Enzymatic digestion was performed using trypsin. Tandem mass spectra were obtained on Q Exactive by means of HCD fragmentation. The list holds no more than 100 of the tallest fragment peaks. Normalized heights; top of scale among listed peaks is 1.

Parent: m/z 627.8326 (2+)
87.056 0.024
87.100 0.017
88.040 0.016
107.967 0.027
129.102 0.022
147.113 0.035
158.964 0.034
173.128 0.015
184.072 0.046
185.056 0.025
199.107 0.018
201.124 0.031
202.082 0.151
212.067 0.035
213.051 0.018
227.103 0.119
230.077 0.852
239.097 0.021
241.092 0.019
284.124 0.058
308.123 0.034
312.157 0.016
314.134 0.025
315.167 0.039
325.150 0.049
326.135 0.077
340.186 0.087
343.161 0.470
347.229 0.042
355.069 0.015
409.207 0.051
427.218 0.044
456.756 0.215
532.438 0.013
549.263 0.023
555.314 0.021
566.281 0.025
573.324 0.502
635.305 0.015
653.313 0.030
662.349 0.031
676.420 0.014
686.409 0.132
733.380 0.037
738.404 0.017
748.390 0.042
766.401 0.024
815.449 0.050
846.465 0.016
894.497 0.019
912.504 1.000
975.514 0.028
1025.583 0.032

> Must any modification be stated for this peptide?
No, none to report.

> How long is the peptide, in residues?
11 residues long.

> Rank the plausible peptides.
NDIPEIPESIK
Estimated confidence: 99%

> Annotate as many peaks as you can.
87.056 (a1); 88.040 (imm D); 129.102 (y1-H2O); 147.113 (y1); 173.128 (int. SI-CO); 199.107 (int. PE-CO); 201.124 (int. SI); 202.082 (a2); 212.067 (b2-H2O); 213.051 (b2-NH3); 227.103 (int. PE); 230.077 (b2); 314.134 (int. PES); 315.167 (a3); 325.150 (b3-H2O); 326.135 (b3-NH3); 340.186 (int. IPE); 343.161 (b3); 347.229 (y3); 427.218 (int. IPES); 456.756 (y8^2+); 555.314 (y5-H2O); 566.281 (int. PEIPE); 573.324 (y5); 653.313 (int. PEIPES); 686.409 (y6); 815.449 (y7); 894.497 (y8-H2O); 912.504 (y8); 1025.583 (y9)

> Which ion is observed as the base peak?
m/z 912.504 is due to y8, that is, the last 8 residues (PEIPESIK), charge 1+.